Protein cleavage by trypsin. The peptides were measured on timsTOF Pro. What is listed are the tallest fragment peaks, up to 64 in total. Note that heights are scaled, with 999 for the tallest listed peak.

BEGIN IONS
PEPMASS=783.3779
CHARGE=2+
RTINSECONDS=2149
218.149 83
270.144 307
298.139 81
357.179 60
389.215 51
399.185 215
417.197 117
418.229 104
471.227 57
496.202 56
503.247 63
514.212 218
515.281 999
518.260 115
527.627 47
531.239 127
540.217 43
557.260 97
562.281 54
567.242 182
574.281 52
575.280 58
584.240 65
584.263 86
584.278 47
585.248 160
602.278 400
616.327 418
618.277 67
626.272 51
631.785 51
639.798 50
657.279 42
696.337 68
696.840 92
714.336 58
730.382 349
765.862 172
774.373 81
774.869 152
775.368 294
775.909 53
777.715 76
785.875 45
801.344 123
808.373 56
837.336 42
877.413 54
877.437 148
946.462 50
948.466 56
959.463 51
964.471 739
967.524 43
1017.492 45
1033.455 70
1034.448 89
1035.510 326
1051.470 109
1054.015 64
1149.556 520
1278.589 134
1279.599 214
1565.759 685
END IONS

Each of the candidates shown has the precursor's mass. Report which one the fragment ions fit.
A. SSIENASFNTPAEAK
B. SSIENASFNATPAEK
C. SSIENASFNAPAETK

A = SSIENASFNTPAEAK. Matched b and y ions: 18 for A, 14 for B and 14 for C.

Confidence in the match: almost certain
Assigned peaks:
mz,ion
515.281,y5+
964.471,y9+
1149.556,y11+
616.327,y6+
602.278,b6+
730.382,y7+
1035.510,y10+
270.144,b3-H2O+
514.212,b5-NH3+
399.185,b4-H2O+
585.248,b6-NH3+
774.869,prec-NH3++
877.437,y8+
1278.589,y12+
531.239,b5+
417.197,b4+
518.260,y10++
1051.470,b10+
418.229,y4+
696.840,y13++ M+1
1034.448,b10-NH3+
584.263,b6-H2O+
218.149,y2+
298.139,int PAE
774.373,prec-H2O++
1033.455,b10-H2O+
696.337,y13++
503.247,a5+
357.179,y7-NH3++
575.280,y11++
574.281,a6+
639.798,y12++
946.462,y9-H2O+
1017.492,y10-H2O+